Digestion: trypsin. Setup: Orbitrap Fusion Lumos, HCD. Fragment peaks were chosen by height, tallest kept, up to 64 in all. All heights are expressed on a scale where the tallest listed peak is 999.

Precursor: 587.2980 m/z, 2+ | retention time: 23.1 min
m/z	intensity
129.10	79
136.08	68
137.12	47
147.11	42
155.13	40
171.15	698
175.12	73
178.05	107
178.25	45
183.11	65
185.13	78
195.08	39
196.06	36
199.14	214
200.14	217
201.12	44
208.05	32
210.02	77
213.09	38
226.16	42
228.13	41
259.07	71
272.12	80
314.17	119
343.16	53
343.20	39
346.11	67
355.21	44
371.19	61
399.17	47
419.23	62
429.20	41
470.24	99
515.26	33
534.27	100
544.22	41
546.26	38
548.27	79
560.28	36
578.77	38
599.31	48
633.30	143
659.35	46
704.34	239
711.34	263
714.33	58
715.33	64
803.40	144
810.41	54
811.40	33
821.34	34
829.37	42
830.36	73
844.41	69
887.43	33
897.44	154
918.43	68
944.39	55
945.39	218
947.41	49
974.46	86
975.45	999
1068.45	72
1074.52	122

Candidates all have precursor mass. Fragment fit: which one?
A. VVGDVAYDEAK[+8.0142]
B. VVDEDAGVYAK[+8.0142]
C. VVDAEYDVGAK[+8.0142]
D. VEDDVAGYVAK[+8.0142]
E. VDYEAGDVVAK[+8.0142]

A, peptide VVGDVAYDEAK[+8.0142].

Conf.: 0.99
Fragment matches: {"155.13": "y1", "226.16": "y2", "355.21": "y3", "470.24": "y4", "633.30": "y5", "704.34": "y6", "803.40": "y7", "918.43": "y8", "975.45": "y9", "1074.52": "y10", "199.14": "b2", "371.19": "b4", "137.12": "y1-H2O", "171.15": "a2", "272.12": "int VGD", "343.16": "int GDVA", "136.08": "immonium Y"}